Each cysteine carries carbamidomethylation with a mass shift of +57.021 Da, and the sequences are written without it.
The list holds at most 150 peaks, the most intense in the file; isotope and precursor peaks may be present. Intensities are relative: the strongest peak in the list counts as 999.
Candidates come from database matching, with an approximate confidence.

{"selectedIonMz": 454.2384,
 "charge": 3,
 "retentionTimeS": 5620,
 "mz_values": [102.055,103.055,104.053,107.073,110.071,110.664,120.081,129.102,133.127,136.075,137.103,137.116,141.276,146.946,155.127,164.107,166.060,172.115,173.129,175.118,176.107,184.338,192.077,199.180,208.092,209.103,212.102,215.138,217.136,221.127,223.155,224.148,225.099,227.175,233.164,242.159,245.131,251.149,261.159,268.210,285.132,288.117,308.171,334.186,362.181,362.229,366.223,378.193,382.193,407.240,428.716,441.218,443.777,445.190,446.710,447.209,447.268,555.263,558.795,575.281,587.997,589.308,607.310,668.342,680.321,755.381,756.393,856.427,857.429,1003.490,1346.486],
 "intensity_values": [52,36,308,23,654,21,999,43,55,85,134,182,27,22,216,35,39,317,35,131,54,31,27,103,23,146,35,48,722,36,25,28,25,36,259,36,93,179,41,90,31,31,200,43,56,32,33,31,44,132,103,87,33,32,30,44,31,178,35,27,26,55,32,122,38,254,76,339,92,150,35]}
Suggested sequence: MILFTSLNHER - 0.99
PTMs: none
Theoretical neutral mass: 1359.6969 Da
Error: -2.6 ppm
Share of listed intensity explained: 61%
Bonds covered: 8 of 10
Protein's organism: Homo sapiens
Observed mass: 1359.693 Da
Stretches of unproven order: M1-I2, H9-E10
Assigned peaks: 120.081 [immonium F], 217.136 [a2], 110.071 [immonium H], 856.427 [y7], 104.053 [immonium M], 233.164 [LF-CO internal], 755.381 [y6], 555.263 [y4], 1003.490 [y8], 175.118 [y1], 668.342 [y5], 428.716 [y7++], 199.180 [IL-CO internal], 245.131 [b2], 857.429 [y7 M+1], 441.218 [y3], 102.055 [immonium E], 261.159 [LF internal], 227.175 [IL internal], 558.795 [y9++], 378.193 [y6++]

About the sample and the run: Taxonomy: Homo sapiens. Peptide fragmentation: HCD.